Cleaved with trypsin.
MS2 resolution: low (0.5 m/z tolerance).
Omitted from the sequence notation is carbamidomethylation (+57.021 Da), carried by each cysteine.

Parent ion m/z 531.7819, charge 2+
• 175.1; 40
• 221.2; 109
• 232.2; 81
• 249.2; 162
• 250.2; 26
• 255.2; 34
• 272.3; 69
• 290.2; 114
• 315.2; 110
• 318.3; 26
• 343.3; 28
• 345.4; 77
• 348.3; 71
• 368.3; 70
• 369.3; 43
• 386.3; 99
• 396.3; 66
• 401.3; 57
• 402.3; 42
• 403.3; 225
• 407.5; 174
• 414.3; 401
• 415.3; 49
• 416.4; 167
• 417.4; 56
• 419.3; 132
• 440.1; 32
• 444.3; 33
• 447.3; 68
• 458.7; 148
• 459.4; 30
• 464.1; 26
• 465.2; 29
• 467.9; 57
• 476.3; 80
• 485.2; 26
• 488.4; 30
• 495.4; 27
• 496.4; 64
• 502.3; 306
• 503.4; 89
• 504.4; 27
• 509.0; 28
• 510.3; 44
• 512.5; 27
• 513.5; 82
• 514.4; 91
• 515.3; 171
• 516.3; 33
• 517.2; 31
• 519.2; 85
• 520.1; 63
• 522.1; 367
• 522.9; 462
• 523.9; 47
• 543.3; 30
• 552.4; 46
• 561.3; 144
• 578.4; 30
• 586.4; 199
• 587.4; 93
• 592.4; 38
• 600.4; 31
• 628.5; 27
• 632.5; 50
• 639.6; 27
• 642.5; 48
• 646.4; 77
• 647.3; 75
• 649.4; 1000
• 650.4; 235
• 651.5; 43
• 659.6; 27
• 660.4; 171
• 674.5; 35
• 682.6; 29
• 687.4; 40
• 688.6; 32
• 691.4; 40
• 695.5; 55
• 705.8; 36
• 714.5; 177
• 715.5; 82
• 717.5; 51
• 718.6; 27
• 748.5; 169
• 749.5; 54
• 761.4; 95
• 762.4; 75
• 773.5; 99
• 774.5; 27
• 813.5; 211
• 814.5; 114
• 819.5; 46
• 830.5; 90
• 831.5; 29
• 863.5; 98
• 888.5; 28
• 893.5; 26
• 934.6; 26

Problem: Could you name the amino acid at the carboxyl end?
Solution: The residue is arginine (R).

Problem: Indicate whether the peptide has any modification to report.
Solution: Modifications to report: none.

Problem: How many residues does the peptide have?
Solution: 10 amino acid residues.

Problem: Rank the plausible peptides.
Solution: {"AGADVFVIDR": 0.99}

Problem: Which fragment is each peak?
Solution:
| m/z | ion |
|---|---|
| 175.1 | y(1)+ |
| 290.2 | y(2)+ |
| 315.2 | b(4)+ |
| 386.3 | y(3)-NH3+ or a(5)+ |
| 396.3 | b(5)-H2O+ |
| 403.3 | y(3)+ |
| 414.3 | b(5)+ |
| 415.3 | b(5)+ iso1 |
| 502.3 | y(4)+ |
| 503.4 | y(4)+ iso1 |
| 522.9 | parent-H2O++ |
| 543.3 | b(6)-H2O+ |
| 561.3 | b(6)+ |
| 649.4 | y(5)+ |
| 650.4 | y(5)+ iso1 |
| 660.4 | b(7)+ |
| 748.5 | y(6)+ |
| 749.5 | y(6)+ iso1 |
| 773.5 | b(8)+ |
| 774.5 | b(8)+ iso1 |
| 863.5 | y(7)+ |
| 888.5 | b(9)+ |
| 934.6 | y(8)+ |

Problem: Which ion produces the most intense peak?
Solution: You are looking at y(5)+ at m/z 649.4, which corresponds to the last 5 residues (FVIDR), charge 1+.